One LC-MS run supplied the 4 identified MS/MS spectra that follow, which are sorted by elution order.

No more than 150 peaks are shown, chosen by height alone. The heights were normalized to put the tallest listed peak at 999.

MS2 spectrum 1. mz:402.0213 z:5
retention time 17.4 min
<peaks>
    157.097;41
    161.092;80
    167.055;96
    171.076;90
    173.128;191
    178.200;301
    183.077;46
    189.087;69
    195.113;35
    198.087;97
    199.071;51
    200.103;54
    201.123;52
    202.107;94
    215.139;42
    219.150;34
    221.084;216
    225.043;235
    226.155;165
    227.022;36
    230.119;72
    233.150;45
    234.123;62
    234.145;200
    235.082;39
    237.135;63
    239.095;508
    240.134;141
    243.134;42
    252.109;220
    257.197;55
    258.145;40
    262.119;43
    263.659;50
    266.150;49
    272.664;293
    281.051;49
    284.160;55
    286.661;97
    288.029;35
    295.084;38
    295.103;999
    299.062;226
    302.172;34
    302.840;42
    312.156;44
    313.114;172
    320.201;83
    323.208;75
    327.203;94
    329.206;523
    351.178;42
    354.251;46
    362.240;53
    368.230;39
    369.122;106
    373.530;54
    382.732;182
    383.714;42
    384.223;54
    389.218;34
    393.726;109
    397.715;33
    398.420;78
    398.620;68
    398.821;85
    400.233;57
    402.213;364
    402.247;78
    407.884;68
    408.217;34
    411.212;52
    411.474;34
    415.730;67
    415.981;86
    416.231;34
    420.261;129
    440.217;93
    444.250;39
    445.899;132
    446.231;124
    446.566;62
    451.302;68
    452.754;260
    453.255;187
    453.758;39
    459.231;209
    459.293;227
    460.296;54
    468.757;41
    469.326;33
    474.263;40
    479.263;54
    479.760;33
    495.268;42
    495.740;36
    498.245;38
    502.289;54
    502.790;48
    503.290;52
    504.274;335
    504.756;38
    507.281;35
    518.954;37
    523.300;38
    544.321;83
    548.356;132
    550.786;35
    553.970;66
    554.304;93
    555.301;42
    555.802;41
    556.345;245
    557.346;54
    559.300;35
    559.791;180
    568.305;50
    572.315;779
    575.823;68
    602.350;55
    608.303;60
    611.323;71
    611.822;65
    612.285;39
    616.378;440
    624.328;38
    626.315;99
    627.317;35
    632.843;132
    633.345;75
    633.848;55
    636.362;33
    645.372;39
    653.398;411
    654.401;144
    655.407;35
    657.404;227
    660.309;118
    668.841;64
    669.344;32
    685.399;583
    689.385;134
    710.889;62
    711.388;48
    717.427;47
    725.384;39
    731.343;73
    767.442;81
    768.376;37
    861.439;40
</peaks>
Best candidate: QSIEKGVNFVHNPPPKKS
ID confidence: 0.99
Modifications: none; Calculated mass: 2005.0745 Da; Mass error: -2.2 ppm; Intensity explained: 23%; Protein match: Malate dehydrogenase (LOC112283037, A9RZZ9)
Ion assignments: 198.09 b2-H2O | 199.07 b2-NH3 | 234.15 y2 | 302.17 y8+++ | 312.16 b3-NH3 | 327.20 y6++ | 362.24 y3 | 384.22 y7++ | 398.42 precursor-H2O^5 | 398.62 precursor-NH3^5 | 398.82 precursor-NH3^5 isotope | 440.22 b4-H2O | 452.75 y8++ | 453.26 y8++ isotope | 453.76 y8++ 2nd isotope | 459.29 y4 | 460.30 y4 isotope | 474.26 y13+++ | 502.29 y9++ | 502.79 y9++ isotope | 503.29 y9++ 2nd isotope | 556.35 y5 | 557.35 y5 isotope | 568.31 b5-H2O | 575.82 y10++ | 611.32 b11-H2O++ | 611.82 b11-H2O++ isotope | 624.33 y11-NH3++ | 626.32 b6-NH3 | 627.32 b6-NH3 isotope | 632.84 y11++ | 633.35 y11++ isotope | 633.85 y11++ 2nd isotope | 653.40 y6 | 654.40 y6 isotope | 655.41 y6 2nd isotope | 668.84 b12-NH3++ | 669.34 b12-NH3++ isotope | 710.89 y13++ | 711.39 y13++ isotope | 725.38 b7-NH3 | 767.44 y7

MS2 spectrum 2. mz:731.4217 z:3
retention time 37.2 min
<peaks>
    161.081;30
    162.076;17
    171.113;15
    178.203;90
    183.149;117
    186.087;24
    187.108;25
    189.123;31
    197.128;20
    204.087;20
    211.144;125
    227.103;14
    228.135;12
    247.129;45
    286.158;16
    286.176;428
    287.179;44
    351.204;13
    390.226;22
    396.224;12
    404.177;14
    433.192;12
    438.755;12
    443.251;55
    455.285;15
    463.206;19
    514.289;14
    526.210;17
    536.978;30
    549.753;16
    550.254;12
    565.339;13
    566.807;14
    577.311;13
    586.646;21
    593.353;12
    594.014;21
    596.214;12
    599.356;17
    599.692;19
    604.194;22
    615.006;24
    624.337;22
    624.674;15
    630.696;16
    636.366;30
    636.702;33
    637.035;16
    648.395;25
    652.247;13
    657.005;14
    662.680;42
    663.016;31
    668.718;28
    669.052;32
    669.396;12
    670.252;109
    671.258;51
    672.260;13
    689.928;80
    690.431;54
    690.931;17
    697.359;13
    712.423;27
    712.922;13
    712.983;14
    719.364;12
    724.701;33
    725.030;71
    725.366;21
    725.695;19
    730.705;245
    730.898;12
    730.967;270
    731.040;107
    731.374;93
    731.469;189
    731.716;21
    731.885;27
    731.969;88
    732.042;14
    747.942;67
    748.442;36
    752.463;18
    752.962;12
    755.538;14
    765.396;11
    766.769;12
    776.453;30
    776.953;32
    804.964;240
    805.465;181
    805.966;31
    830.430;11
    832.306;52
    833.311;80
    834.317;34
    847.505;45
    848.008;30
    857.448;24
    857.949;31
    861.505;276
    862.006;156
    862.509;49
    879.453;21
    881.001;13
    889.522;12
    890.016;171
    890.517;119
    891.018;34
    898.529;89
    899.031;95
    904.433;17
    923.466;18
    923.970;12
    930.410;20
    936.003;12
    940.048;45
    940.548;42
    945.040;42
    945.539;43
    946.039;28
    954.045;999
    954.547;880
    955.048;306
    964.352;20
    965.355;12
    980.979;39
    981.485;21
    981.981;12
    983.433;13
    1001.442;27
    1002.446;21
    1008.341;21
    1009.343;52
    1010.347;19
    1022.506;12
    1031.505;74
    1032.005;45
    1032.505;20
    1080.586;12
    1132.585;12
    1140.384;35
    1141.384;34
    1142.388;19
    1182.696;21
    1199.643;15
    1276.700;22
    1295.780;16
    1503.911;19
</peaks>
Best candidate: SSQTPKRKVAVLGAAGGIGQPLG
ID confidence: 0.99
Modifications: none; Calculated mass: 2191.2437 Da; Mass error: -0.2 ppm; Intensity explained: 54%; Protein match: Malate dehydrogenase (LOC112280991, A0A2K1KPB8)
Ion assignments: 171.11 y2-H2O | 183.15 PL-CO internal | 186.09 GQ internal | 189.12 y2 | 211.14 PL internal | 228.14 GGI internal | 286.18 y3 | 287.18 y3 isotope | 396.22 y4-H2O | 404.18 b4 | 624.34 y7-NH3 | 648.40 b12++ | 712.42 b14++ | 712.92 b14++ isotope | 747.94 b15++ | 748.44 b15++ isotope | 776.45 b16++ | 776.95 b16++ isotope | 804.96 b17++ | 805.47 b17++ isotope | 805.97 b17++ 2nd isotope | 861.51 b18++ | 862.01 b18++ isotope | 862.51 b18++ 2nd isotope | 890.02 b19++ | 890.52 b19++ isotope | 891.02 b19++ 2nd isotope | 945.04 b20-H2O++ | 945.54 b20-H2O++ isotope | 946.04 b20-H2O++ 2nd isotope | 954.05 b20++ | 954.55 b20++ isotope | 955.05 b20++ 2nd isotope | 1182.70 b11 | 1295.78 b12

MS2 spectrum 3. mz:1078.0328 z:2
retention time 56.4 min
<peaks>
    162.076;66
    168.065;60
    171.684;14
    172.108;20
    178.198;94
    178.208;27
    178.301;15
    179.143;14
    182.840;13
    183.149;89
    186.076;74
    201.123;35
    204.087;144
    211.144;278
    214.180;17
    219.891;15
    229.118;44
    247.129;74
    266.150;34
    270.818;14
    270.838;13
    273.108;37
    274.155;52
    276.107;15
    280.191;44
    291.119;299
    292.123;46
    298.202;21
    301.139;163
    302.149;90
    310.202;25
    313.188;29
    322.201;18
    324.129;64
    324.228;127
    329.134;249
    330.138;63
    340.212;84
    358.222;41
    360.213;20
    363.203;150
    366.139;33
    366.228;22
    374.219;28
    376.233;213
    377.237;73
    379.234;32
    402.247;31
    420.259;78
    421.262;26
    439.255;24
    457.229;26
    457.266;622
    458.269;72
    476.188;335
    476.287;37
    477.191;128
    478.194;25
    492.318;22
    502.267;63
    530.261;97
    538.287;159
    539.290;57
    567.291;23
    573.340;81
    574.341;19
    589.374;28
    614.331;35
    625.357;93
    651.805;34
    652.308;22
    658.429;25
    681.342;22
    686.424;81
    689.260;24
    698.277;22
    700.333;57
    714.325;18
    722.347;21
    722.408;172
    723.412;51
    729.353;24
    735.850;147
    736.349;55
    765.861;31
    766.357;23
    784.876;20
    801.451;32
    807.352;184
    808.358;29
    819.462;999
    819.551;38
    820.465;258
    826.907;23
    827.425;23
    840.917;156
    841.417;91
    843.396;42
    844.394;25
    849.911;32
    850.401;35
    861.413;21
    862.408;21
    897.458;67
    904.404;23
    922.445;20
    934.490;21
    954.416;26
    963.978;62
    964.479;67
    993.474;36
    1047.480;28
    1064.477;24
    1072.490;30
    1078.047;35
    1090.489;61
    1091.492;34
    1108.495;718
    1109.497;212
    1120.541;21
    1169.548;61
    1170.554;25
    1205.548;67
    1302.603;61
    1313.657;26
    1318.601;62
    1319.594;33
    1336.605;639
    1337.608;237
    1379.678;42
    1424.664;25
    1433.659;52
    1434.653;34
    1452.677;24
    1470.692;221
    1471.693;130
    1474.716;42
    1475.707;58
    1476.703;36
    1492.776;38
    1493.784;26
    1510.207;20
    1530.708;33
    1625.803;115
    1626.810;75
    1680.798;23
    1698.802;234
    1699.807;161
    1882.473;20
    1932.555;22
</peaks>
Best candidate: VEPGFPSKDYTDPPPAPLID
ID confidence: 0.90
Modifications: none; Calculated mass: 2154.0521 Da; Mass error: -0.5 ppm; Intensity explained: 43%
Ion assignments: 201.12 a2 | 229.12 b2 | 247.13 y2 | 266.15 PPA internal | 302.15 PGF internal | 313.19 PSK internal | 324.23 PLI internal | 360.21 y3 | 363.20 PPPA internal | 379.23 PAPL internal | 439.26 y4-H2O | 457.27 y4 | 458.27 y4 isotope | 476.29 PPAPL internal | 492.32 PAPLI internal | 502.27 a5 | 530.26 b5 | 573.34 PPPAPL internal | 574.34 PPPAPL internal isotope | 589.37 PPAPLI internal | 614.33 PGFPSK internal | 625.36 y6 | 722.41 y7 | 723.41 y7 isotope | 765.86 b14++ | 766.36 b14++ isotope | 801.45 y8-H2O | 819.46 y8 | 820.47 y8 isotope | 849.91 b16++ | 934.49 y9 | 963.98 y18++ | 964.48 y18++ isotope | 1120.54 b10 | 1318.60 b12-H2O | 1319.59 b12-H2O isotope | 1336.61 b12 | 1337.61 b12 isotope | 1433.66 b13 | 1434.65 b13 isotope | 1530.71 b14 | 1625.80 y15 | 1626.81 y15 isotope | 1680.80 b16-H2O | 1698.80 b16 | 1699.81 b16 isotope

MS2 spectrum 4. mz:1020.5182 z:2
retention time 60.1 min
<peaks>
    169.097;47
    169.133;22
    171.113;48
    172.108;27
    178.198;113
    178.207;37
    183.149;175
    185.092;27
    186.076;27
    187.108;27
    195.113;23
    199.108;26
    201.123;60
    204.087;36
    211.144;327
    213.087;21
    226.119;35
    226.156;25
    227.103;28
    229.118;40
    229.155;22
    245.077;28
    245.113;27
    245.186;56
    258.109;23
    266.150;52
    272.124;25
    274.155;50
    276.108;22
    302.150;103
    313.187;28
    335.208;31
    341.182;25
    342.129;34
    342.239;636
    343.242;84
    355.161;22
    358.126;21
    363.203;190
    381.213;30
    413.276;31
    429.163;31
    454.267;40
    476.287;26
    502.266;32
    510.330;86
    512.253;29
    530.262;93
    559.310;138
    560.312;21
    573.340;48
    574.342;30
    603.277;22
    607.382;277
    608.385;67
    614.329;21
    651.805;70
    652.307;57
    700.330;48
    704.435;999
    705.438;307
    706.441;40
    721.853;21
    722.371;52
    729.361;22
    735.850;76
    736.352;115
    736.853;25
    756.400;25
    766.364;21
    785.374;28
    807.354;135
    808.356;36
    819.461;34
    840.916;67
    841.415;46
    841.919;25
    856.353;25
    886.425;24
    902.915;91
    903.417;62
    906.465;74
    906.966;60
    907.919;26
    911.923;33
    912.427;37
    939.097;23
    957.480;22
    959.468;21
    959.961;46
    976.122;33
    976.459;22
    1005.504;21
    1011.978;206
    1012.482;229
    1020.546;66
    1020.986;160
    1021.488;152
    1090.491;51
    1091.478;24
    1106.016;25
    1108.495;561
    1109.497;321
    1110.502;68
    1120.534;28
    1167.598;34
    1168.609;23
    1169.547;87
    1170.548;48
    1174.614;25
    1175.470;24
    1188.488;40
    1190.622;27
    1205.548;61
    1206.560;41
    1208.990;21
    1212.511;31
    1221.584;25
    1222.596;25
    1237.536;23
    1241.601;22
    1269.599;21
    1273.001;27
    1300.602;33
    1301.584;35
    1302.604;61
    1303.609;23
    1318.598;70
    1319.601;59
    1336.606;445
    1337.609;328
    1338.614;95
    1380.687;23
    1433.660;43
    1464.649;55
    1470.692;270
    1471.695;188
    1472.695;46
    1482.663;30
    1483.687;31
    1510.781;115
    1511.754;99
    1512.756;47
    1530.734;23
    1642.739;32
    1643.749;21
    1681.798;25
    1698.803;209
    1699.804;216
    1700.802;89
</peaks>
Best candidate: VEPGFPSKDYTDPPPAPLI
ID confidence: 0.99
Modifications: none; Calculated mass: 2039.0252 Da; Mass error: -1.6 ppm; Intensity explained: 50%
Ion assignments: 169.10 PA internal | 183.15 PL-CO internal | 185.09 PS internal | 195.11 PP internal | 199.11 EP-CO internal | 201.12 a2 | 211.14 PL internal | 213.09 DP internal | 227.10 EP internal | 229.12 b2 | 245.19 y2 | 266.15 PPA internal | 302.15 PGF internal | 313.19 PSK internal | 342.24 y3 | 343.24 y3 isotope | 363.20 PPPA internal | 413.28 y4 | 476.29 PPAPL internal | 502.27 a5 | 510.33 y5 | 512.25 b5-H2O | 530.26 b5 | 573.34 PPPAPL internal | 574.34 PPPAPL internal isotope | 607.38 y6 | 608.39 y6 isotope | 614.33 PGFPSK internal | 704.44 y7 | 705.44 y7 isotope | 706.44 y7 2nd isotope | 819.46 y8 | 906.47 y17++ | 906.97 y17++ isotope | 1120.53 b10 | 1221.58 b11 | 1222.60 b11 isotope | 1318.60 b12-H2O | 1319.60 b12-H2O isotope | 1336.61 b12 | 1337.61 b12 isotope | 1338.61 b12 2nd isotope | 1433.66 b13 | 1510.78 y14 | 1698.80 b16 | 1699.80 b16 isotope | 1700.80 b16 2nd isotope

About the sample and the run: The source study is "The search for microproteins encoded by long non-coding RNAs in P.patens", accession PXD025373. The specimen is from Physcomitrium patens. Peptidomic mass spectrometry of the moss Physcomitrella patens was used to validate translation of small open reading frames predicted in long non-coding RNAs. Sample conditions: material: gametophore; extract: endogenous peptides. No protease step here; the peptides were measured undigested. Tandem mass spectra were obtained on Q Exactive HF by means of HCD fragmentation.